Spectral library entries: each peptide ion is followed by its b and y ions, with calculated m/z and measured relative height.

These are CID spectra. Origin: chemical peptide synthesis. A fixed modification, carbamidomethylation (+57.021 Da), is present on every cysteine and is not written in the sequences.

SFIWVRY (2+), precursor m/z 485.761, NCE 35
182.081 , 21 (y(1));
235.108 , 59 (b(2));
338.182 , 15 (y(2));
348.192 , 42 (b(3));
368.711 , 45 (y(5)^2);
395.224 , 23 (b(6)^2);
437.251 , 28 (y(3));
442.245 , 4 (y(6)^2);
534.271 , 14 (b(4));
623.330 , 100 (y(4));
633.340 , 6 (b(5));
736.414 , 87 (y(5));
789.441 , 33 (b(6))

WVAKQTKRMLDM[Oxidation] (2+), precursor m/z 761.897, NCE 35
281.080 , 2 (y(2));
286.155 , 4 (b(2));
357.192 , 3 (b(3));
357.700 , 1 (b(6)^2);
485.287 , 4 (b(4));
499.798 , 3 (b(8)^2);
519.757 , 80 (y(8)^2);
525.205 , 2 (y(4));
565.319 , 2 (b(9)^2);
583.805 , 6 (y(9)^2);
613.346 , 7 (b(5));
619.323 , 22 (y(10)^2);
621.861 , 13 (b(10)^2);
668.857 , 2 (y(11)^2);
679.374 , 100 (b(11)^2);
681.306 , 10 (y(5));
714.393 , 3 (b(6));
809.401 , 2 (y(6));
842.488 , 4 (b(7));
910.448 , 8 (y(7));
998.589 , 5 (b(8));
1038.507 , 10 (y(8));
1129.630 , 2 (b(9));
1166.602 , 3 (y(9));
1237.639 , 5 (y(10));
1242.714 , 1 (b(10))

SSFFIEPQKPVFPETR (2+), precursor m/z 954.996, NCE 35
276.167 , 3 (y(2));
322.140 , 2 (b(3));
469.208 , 4 (b(4));
502.262 , 12 (y(4));
582.292 , 3 (b(5));
599.833 , 9 (y(10)^2);
649.330 , 7 (y(5));
664.354 , 2 (y(11)^2);
711.335 , 3 (b(6));
720.896 , 4 (y(12)^2);
748.399 , 1 (y(6));
794.430 , 8 (y(13)^2);
808.388 , 2 (b(7));
845.452 , 60 (y(7));
867.940 , 7 (b(15)^2);
911.480 , 1 (y(15)^2);
936.446 , 4 (b(8));
973.547 , 8 (y(8));
1101.605 , 3 (y(9));
1198.658 , 100 (y(10));
1260.662 , 2 (b(11));
1327.700 , 22 (y(11));
1407.731 , 5 (b(12));
1440.785 , 6 (y(12));
1633.826 , 6 (b(14))

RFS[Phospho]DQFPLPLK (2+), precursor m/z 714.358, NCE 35
260.197 , 8 (y(2));
284.197 , 3 (y(5)^2);
304.177 , 22 (b(2));
357.250 , 100 (y(3));
357.731 , 20 (y(6)^2);
421.760 , 10 (y(7)^2);
431.168 , 9 (b(6)^2);
470.334 , 23 (y(4));
471.175 , 10 (b(3));
479.695 , 9 (b(7)^2);
536.237 , 26 (b(8)^2);
562.773 , 14 (y(9)^2);
567.386 , 86 (y(5));
584.763 , 15 (b(9)^2);
586.202 , 69 (b(4));
636.307 , 27 (y(10)^2);
842.513 , 54 (y(7));
861.329 , 66 (b(6));
957.540 , 43 (y(8));
958.382 , 17 (b(7));
1071.466 , 99 (b(8));
1124.539 , 14 (y(9));
1168.519 , 5 (b(9));
1271.607 , 2 (y(10));
1281.603 , 17 (b(10))

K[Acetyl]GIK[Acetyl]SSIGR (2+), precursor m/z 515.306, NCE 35
175.119 , 7 (y(1));
228.134 , 31 (b(2));
232.140 , 27 (y(2));
256.166 , 4 (b(4)^2);
299.682 , 2 (b(5)^2);
341.218 , 82 (b(3));
345.224 , 15 (y(3));
399.740 , 2 (b(7)^2);
401.743 , 12 (y(7)^2);
428.250 , 3 (b(8)^2);
430.253 , 4 (y(8)^2);
432.257 , 34 (y(4));
519.289 , 9 (y(5));
598.356 , 9 (b(5));
685.388 , 4 (b(6));
689.394 , 100 (y(6));
798.472 , 8 (b(7));
802.478 , 35 (y(7));
855.493 , 4 (b(8));
859.500 , 27 (y(8))

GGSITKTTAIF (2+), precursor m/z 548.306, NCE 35
166.086 , 24 (y(1));
202.082 , 1 (b(3));
279.170 , 18 (y(2));
315.166 , 7 (b(4));
350.207 , 4 (y(3));
391.226 , 2 (y(7)^2);
409.224 , 12 (b(9)^2);
416.214 , 13 (b(5));
447.768 , 13 (y(8)^2);
451.255 , 3 (y(4));
465.766 , 100 (b(10)^2);
491.284 , 3 (y(9)^2);
519.795 , 3 (y(10)^2);
645.357 , 5 (b(7));
680.398 , 12 (y(6));
746.404 , 13 (b(8));
781.445 , 31 (y(7));
817.441 , 58 (b(9));
894.529 , 2 (y(8));
930.525 , 97 (b(10));
981.562 , 1 (y(9))

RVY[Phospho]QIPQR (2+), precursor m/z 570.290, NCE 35
175.119 , 8 (y(1));
256.177 , 2 (b(2));
303.178 , 2 (y(2));
400.230 , 87 (y(3));
499.206 , 3 (b(3));
513.314 , 9 (y(4));
627.265 , 13 (b(4));
641.373 , 3 (y(5));
740.349 , 100 (b(5));
837.402 , 3 (b(6));
884.403 , 5 (y(6));
965.460 , 21 (b(7));
983.471 , 10 (y(7))

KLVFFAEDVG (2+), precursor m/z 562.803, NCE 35
175.108 , 1 (y(2));
242.186 , 3 (b(2));
290.135 , 2 (y(3));
341.255 , 11 (b(3));
419.177 , 4 (y(4));
475.753 , 16 (b(8)^2);
488.323 , 15 (b(4));
490.214 , 12 (y(5));
525.287 , 100 (b(9)^2);
635.392 , 15 (b(5));
637.283 , 6 (y(6));
706.429 , 10 (b(6));
784.351 , 12 (y(7));
835.471 , 8 (b(7));
883.420 , 2 (y(8));
950.498 , 40 (b(8))

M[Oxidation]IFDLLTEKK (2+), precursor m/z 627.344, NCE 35
261.127 , 14 (b(2));
275.208 , 20 (y(2));
404.250 , 6 (y(3));
408.195 , 18 (b(3));
497.284 , 16 (y(8)^2);
505.298 , 25 (y(4));
523.222 , 35 (b(4));
553.826 , 3 (y(9)^2);
554.291 , 4 (b(9)^2);
618.382 , 57 (y(5));
636.306 , 6 (b(5));
731.466 , 66 (y(6));
749.390 , 9 (b(6));
846.493 , 41 (y(7));
850.438 , 4 (b(7));
979.480 , 11 (b(8));
993.562 , 100 (y(8));
1106.646 , 5 (y(9));
1107.575 , 5 (b(9))

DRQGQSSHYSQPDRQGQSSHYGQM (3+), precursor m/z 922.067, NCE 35
448.702 , 7 (b(8)^2);
498.202 , 8 (y(4));
530.234 , 8 (b(9)^2);
573.750 , 8 (b(10)^2);
585.274 , 3 (b(5));
635.261 , 12 (y(5));
637.779 , 22 (b(11)^2);
639.786 , 25 (y(11)^2);
672.306 , 5 (b(6));
686.305 , 3 (b(12)^2);
722.293 , 7 (y(6));
743.819 , 22 (b(13)^2);
745.826 , 13 (y(13)^2);
759.338 , 7 (b(7));
809.325 , 10 (y(7));
821.869 , 7 (b(14)^2);
853.371 , 10 (y(15)^2);
885.899 , 12 (b(15)^2);
896.397 , 13 (b(8));
914.409 , 3 (b(16)^2);
934.903 , 7 (y(16)^2);
978.439 , 32 (b(17)^2);
994.405 , 8 (y(9));
1003.432 , 7 (y(17)^2);
1021.955 , 12 (b(18)^2);
1059.460 , 8 (b(9));
1065.471 , 28 (b(19)^2);
1090.464 , 5 (y(19)^2);
1134.000 , 100 (b(20)^2);
1146.492 , 5 (b(10));
1183.004 , 3 (y(21)^2);
1215.532 , 15 (b(21)^2);
1244.043 , 20 (b(22)^2);
1247.033 , 2 (y(22)^2);
1274.551 , 10 (b(11));
1278.564 , 8 (y(11));
1371.604 , 2 (b(12));
1486.631 , 17 (b(13));
1490.644 , 13 (y(13))

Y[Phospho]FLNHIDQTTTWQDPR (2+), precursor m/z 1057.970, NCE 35
387.199 , 1 (y(3));
391.105 , 2 (b(2));
515.257 , 4 (y(4));
556.234 , 1 (b(8)^2);
618.232 , 1 (b(4));
701.337 , 13 (y(5));
749.358 , 5 (y(12)^2);
755.291 , 13 (b(5));
802.384 , 11 (y(6));
806.379 , 12 (y(13)^2);
862.921 , 6 (y(14)^2);
868.375 , 26 (b(6));
903.432 , 12 (y(7));
922.388 , 1 (b(14)^2);
936.455 , 1 (y(15)^2);
983.402 , 35 (b(7));
1004.480 , 12 (y(8));
1111.461 , 9 (b(8));
1132.538 , 24 (y(9));
1212.509 , 4 (b(9));
1247.565 , 23 (y(10));
1313.556 , 1 (b(10));
1360.649 , 9 (y(11));
1414.604 , 1 (b(11));
1497.708 , 7 (y(12));
1600.683 , 3 (b(12));
1611.751 , 1 (y(13));
1728.742 , 8 (b(13));
1843.769 , 100 (b(14))

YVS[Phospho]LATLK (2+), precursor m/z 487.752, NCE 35
147.113 , 2 (y(1));
260.197 , 7 (y(2));
263.139 , 32 (b(2));
361.245 , 10 (y(3));
406.220 , 2 (y(7)^2);
430.137 , 15 (b(3));
432.282 , 16 (y(4));
545.366 , 12 (y(5));
614.259 , 41 (b(5));
712.364 , 100 (y(6));
811.432 , 6 (y(7))